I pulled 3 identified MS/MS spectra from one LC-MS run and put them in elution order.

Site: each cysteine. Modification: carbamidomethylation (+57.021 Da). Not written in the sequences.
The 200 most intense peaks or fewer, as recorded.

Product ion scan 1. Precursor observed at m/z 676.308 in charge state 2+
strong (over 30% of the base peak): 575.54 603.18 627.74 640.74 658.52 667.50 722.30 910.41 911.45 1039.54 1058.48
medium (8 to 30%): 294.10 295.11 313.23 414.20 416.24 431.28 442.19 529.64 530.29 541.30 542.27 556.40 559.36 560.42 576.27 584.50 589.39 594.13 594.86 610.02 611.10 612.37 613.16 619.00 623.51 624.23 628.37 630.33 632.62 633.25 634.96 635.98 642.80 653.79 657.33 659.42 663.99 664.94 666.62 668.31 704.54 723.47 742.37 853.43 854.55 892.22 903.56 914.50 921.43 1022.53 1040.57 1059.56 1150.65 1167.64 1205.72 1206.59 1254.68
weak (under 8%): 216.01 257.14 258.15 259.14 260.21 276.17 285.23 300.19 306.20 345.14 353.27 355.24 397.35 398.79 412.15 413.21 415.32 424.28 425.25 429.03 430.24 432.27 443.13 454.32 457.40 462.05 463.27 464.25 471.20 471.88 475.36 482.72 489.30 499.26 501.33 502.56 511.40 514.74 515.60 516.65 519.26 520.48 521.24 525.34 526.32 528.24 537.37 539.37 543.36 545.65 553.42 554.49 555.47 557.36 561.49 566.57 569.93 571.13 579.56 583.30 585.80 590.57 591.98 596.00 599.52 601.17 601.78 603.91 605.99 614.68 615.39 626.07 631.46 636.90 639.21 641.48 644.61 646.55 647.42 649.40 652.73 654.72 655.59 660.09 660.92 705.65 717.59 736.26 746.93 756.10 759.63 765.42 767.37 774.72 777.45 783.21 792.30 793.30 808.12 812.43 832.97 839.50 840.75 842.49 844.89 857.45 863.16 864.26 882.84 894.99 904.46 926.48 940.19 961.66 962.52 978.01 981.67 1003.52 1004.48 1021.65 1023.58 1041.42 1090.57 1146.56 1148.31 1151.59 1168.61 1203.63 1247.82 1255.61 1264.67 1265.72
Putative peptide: PSQEGMYQHFK
Est. probability: 0.99
Modified residues: none
Elemental formula: C60H86N16O18S
Explained intensity: 37%
Organism: Bacillus subtilis
Observed mass: 1350.601 Da
Peak annotations: 276.17 is y2-H2O, 285.23 is a3, 294.10 is y2, 313.23 is b3, 413.21 is y3-H2O, 414.20 is a4 or y3-NH3, 424.28 is b4-H2O, 431.28 is y3, 432.27 is y3 13C, 442.19 is b4, 443.13 is b4 13C, 499.26 is b5, 541.30 is y4-H2O, 559.36 is y4, 584.50 is y9^2, 603.18 is b10^2, 627.74 is y10^2, 630.33 is b6, 631.46 is b6 13C, 667.50 is precursor-H2O^2, 722.30 is y5, 723.47 is y5 13C, 793.30 is b7, 853.43 is y6, 854.55 is y6 13C, 910.41 is y7, 911.45 is y7 13C, 921.43 is b8, 1039.54 is y8, 1040.57 is y8 13C, 1058.48 is b9, 1059.56 is b9 13C, 1167.64 is y9, 1168.61 is y9 13C, 1254.68 is y10, 1255.61 is y10 13C

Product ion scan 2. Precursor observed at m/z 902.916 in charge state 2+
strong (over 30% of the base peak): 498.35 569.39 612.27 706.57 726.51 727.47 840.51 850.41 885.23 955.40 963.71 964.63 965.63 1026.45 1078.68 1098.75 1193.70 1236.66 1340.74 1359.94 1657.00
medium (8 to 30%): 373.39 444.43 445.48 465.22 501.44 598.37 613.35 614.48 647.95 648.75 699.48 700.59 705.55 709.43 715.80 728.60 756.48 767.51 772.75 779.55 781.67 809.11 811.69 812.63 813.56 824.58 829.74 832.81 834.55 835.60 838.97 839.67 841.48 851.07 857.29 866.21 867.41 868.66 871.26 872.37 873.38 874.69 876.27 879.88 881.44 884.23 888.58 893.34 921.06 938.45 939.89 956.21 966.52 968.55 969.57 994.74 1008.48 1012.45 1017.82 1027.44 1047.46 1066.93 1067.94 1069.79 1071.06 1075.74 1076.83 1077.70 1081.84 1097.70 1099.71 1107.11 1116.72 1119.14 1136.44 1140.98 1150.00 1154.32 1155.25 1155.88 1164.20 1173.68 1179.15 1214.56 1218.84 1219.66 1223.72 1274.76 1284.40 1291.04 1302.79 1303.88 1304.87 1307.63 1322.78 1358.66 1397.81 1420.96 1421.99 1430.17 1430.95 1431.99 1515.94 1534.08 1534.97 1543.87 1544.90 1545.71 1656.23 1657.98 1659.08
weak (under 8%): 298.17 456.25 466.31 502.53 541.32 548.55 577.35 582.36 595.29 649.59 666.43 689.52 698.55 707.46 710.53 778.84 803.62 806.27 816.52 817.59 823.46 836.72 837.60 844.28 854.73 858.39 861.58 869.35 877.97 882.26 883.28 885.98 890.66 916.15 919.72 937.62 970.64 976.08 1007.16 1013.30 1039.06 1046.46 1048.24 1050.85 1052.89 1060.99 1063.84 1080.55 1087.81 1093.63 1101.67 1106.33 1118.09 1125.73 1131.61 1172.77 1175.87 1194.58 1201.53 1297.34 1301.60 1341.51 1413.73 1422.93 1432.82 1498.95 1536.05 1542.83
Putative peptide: (+26)-LWGDAPLADLDFGM(ox)NQ
Est. probability: 0.90
Modified residues: an acetaldehyde adduct on the N-terminus and oxidation on M14
Explained intensity: 34%
Organism: Bacillus subtilis
Observed mass: 1803.817 Da
Peak annotations: 298.17 is a2, 465.22 is y4, 466.31 is y4 13C, 498.35 is b4, 541.32 is a5, 569.39 is b5, 595.29 is y5-NH3, 612.27 is y5, 666.43 is b6, 727.47 is y6, 728.60 is y6 13C, 779.55 is b7, 823.46 is y7-NH3, 840.51 is y7, 841.48 is y7 13C, 850.41 is b8, 955.40 is y8, 956.21 is y8 13C, 965.63 is b9, 966.52 is b9 13C, 1026.45 is y9, 1027.44 is y9 13C, 1078.68 is b10, 1193.70 is b11, 1194.58 is b11 13C, 1236.66 is y11, 1307.63 is y12, 1322.78 is b12-H2O, 1340.74 is b12, 1397.81 is b13, 1544.90 is b14, 1545.71 is b14 13C

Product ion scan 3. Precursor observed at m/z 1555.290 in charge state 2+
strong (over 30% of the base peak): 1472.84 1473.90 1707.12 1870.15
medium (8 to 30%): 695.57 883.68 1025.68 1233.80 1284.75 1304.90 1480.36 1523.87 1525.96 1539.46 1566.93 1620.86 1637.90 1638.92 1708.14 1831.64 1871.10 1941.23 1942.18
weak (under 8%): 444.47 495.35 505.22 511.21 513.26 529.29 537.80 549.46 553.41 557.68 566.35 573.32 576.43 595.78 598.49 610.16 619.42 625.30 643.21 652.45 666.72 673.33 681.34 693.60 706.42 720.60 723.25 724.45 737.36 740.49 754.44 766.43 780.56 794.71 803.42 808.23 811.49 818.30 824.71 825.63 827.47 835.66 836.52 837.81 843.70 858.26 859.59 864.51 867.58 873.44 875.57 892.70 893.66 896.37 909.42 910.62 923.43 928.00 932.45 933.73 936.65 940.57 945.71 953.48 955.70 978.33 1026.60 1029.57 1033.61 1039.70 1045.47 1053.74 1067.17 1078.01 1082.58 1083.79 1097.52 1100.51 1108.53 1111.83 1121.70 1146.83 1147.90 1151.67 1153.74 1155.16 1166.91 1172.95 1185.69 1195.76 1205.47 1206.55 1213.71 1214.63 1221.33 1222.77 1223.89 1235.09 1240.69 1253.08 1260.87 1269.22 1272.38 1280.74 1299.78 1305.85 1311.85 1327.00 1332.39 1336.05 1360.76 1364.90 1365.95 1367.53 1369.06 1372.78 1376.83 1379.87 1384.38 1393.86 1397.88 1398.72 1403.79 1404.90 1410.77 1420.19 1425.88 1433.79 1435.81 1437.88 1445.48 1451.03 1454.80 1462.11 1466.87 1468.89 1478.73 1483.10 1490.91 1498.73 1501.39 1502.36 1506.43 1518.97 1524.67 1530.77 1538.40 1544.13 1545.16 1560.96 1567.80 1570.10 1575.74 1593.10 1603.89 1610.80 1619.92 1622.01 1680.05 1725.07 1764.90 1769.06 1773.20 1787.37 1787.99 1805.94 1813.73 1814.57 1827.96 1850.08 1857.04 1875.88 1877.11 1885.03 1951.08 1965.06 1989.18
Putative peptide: GGGEIVNLLGN(deam)GSAYYAPAASLTEMVEAILK
Est. probability: 0.95
Modified residues: deamidation on N11
Elemental formula: C138H221N33O46S
Explained intensity: 46%
Organism: Bacillus subtilis
Observed mass: 3108.565 Da
Peak annotations: 740.49 is b8, 825.63 is a9, 835.66 is b9-H2O, 836.52 is b9-NH3, 892.70 is b10-H2O, 893.66 is b10-NH3, 910.62 is b10, 1025.68 is b11, 1026.60 is b11 13C, 1146.83 is y10, 1147.90 is y10 13C, 1151.67 is b13-H2O, 1222.77 is b14-H2O, 1233.80 is y11, 1240.69 is b14, 1304.90 is y12, 1305.85 is y12 13C, 1403.79 is b15, 1472.84 is y14, 1473.90 is y14 13C, 1525.96 is y15-H2O, 1566.93 is b16, 1567.80 is b16 13C, 1619.92 is b17-H2O, 1620.86 is b17-NH3, 1622.01 is b17-NH3 13C, 1637.90 is b17, 1638.92 is b17 13C, 1707.12 is y16, 1708.14 is y16 13C, 1787.99 is b19-H2O, 1870.15 is y17, 1871.10 is y17 13C, 1877.11 is b20, 1941.23 is y18, 1942.18 is y18 13C

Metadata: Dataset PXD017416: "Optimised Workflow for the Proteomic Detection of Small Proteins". Taxonomy: Bacillus subtilis subsp. subtilis str. 168. Sample details: strain: 168 trp+; material: cells (intracellular proteins); extract: Lys-C digest; method: LTQ Orbitrap Elite, CID. The technique used to fragment the peptides was CID. Fragment masses are of low resolution, good to about 0.5 m/z.